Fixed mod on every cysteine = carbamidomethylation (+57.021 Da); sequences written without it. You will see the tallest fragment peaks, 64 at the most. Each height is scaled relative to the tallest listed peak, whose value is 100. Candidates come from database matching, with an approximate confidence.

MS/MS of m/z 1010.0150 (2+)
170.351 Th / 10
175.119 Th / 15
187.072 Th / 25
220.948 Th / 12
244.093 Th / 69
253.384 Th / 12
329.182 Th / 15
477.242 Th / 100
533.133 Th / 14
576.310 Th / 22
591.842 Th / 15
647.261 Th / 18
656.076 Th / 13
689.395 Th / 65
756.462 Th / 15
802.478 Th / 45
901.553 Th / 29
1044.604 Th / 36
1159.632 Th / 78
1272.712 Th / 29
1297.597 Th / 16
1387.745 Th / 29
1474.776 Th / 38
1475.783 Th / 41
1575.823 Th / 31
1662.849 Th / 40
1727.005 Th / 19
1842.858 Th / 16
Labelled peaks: 175.119 = y(1), 477.242 = y(5), 576.310 = y(6), 689.395 = y(7), 802.478 = y(8), 901.553 = y(9), 1044.604 = y(10), 1159.632 = y(11), 1272.712 = y(12), 1387.745 = y(13), 1474.776 = y(14), 1575.823 = y(15), 1662.849 = y(16), 187.072 = b(2), 244.093 = b(3), 329.182 = int. AGLS, 1475.783 = y(14) isotope
Proposed peptide: DAGLSTSDIDE[Methyl]VILVGGSTR (confidence 90%)
Elemental formula: C84H143N23O34
Monoisotopic mass: 2018.0168 Da
Mass error: -0.7 ppm
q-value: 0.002
From protein: Chaperone protein DnaK (dnaK, A5FGL1)
Position in protein: 320-339
Species: Flavobacterium johnsoniae
Residues whose order the peaks leave open: D1-A2, G16-T19

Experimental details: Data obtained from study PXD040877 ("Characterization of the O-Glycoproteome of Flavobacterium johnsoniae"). Material from Flavobacterium johnsoniae UW101 was analysed. Experimental condition: strain: UW101; extract: SDS-PAGE gel bands, trypsin digest. The protease here was trypsin. The measurements were made on Orbitrap Fusion Lumos.